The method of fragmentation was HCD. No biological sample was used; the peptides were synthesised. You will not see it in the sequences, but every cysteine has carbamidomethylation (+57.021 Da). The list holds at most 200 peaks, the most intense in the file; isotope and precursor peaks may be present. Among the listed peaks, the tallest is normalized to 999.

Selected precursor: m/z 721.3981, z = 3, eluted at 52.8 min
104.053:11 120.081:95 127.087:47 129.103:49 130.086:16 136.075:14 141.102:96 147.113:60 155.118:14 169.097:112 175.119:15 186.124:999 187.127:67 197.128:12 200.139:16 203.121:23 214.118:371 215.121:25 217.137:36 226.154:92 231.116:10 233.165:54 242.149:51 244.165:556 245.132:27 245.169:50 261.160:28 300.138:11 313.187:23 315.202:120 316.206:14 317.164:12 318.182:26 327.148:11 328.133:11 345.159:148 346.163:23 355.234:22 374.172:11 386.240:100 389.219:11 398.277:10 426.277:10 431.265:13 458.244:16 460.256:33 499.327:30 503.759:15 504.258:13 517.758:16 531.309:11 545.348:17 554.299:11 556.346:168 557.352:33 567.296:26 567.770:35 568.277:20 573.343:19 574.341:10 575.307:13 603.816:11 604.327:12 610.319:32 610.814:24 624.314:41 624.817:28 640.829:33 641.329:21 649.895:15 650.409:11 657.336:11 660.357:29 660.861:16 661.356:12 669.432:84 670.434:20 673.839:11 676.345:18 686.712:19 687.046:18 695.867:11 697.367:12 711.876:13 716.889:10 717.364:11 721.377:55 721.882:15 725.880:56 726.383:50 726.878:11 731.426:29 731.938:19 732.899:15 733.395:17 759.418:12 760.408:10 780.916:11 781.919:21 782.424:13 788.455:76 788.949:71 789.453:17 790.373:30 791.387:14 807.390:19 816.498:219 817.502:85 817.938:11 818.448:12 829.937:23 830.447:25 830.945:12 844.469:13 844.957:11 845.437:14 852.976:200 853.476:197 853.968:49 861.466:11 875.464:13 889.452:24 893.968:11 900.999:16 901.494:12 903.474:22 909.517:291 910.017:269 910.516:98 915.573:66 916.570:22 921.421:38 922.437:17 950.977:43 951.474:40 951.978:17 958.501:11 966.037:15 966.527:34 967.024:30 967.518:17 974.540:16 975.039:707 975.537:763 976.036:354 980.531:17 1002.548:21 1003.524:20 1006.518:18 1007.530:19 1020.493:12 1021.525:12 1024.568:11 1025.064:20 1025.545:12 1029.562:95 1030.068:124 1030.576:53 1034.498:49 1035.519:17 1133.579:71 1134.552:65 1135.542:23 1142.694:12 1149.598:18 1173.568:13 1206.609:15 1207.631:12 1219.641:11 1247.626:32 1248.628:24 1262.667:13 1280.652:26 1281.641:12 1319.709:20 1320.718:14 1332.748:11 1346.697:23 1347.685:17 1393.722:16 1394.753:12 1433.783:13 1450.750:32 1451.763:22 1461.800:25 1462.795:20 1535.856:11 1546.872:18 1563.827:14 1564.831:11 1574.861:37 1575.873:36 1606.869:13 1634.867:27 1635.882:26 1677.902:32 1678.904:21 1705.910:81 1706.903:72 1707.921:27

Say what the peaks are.
147.11 is y(1) +K, 244.17 is y(2) +P, 315.20 is y(3) +A, 386.24 is y(4) +A, 499.33 is y(5) +I, 556.35 is y(6) +G, 669.43 is y(7) +L, 816.50 is y(8) +F, 915.57 is y(9) +V, 1142.69 is y(11) +NL, 649.90 is y(12)^2 +R, 731.43 is y(13)^2 +Y, 788.46 is y(14)^2 +N, 852.98 is y(15)^2 +E, 909.52 is y(16)^2 +L, 975.04 is y(17)^2 +M, 1024.57 is y(18)^2 +V, 214.12 is b(2) +NV, 345.16 is b(3) +M, 458.24 is b(4) +L, 1020.49 is b(8), 567.77 is b(9)^2 +N, 1247.63 is b(10) +L, 624.31 is b(10)^2, 1346.70 is b(11) +V, 129.10 is y(1)-18, 130.09 is y(1)-17, 226.15 is y(2)-18, 844.47 is y(15)-17^2, 901.00 is y(16)-17^2, 966.04 is y(17)-18^2, 966.53 is y(17)-17^2, 327.15 is b(3)-18, 328.13 is b(3)-17, 186.12 is a(2), 317.16 is a(3), 141.10 is int AP-28, 169.10 is int AP, 203.12 is int VM-28, 217.14 is int ML-28, 231.12 is int VM, 233.17 is int FL-28, 242.15 is int GIA, 245.13 is int ML, 261.16 is int FL, 313.19 is int GIAA, 318.18 is int FLG, 355.23 is int LGIA, 374.17 is int MLE, 431.27 is int FLGI, 104.05 is imm. M, 120.08 is imm. F, 136.08 is imm. Y, 187.13 is a(2) 13C, 215.12 is b(2) 13C, 245.17 is y(2) 13C, 316.21 is y(3) 13C, 346.16 is b(3) 13C, 557.35 is y(6) 13C, 624.82 is b(10)^2 13C, 670.43 is y(7) 13C, 817.50 is y(8) 13C, 853.48 is y(15)^2 13C, 901.49 is y(16)-17^2 13C, 910.02 is y(16)^2 13C, 910.52 is y(16)^2 13C2, 916.57 is y(9) 13C, 967.02 is y(17)-17^2 13C, 967.52 is y(17)-17^2 13C2, 975.54 is y(17)^2 13C, 976.04 is y(17)^2 13C2, 1025.06 is y(18)^2 13C, 1248.63 is b(10) 13C

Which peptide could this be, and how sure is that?
  NVMLENYRNLVFLGIAAPK	0.99

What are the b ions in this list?
b2, b3, b4, b8, b9, b10 and b11.